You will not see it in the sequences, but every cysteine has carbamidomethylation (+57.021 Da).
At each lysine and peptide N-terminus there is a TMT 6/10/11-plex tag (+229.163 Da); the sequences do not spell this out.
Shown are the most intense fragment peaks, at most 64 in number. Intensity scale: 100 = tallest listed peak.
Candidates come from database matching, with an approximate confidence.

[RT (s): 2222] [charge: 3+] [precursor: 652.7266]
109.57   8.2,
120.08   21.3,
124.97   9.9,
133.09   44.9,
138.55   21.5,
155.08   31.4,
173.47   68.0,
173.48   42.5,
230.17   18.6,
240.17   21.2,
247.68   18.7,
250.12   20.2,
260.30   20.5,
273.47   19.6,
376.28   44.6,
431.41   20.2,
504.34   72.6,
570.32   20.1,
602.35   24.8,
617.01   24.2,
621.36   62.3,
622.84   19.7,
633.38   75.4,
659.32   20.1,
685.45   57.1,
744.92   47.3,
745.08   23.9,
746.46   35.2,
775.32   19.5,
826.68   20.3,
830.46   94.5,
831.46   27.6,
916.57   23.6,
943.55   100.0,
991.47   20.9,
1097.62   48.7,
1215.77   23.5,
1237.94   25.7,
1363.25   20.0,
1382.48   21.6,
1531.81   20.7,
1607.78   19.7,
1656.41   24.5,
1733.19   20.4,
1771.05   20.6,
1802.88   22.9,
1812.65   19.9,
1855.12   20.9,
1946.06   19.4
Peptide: IQMLDLPGIIEGAK
Estimated probability: 99%
Modifications: only the fixed ones
Neutral mass: 1955.158 Da
Residues whose order the peaks leave open: I1-M3, L4-D5, G12-A13
Peak assignments: 943.55 (b(6)), 830.46 (b(5)), 633.38 (y(4)), 504.34 (y(3)), 1097.62 (b(8)), 376.28 (y(1)), 746.46 (y(5)), 602.35 (b(3)), 916.57 (y(7)), 230.17 (whole tag)

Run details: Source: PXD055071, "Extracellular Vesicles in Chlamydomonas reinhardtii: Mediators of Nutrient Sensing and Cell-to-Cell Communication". The sample material stems from Chlamydomonas reinhardtii. Sample details: material: extracellular vesicles from culture medium. The enzyme used for digestion was trypsin. Acquisition details: instrument Orbitrap Fusion, fragmentation HCD.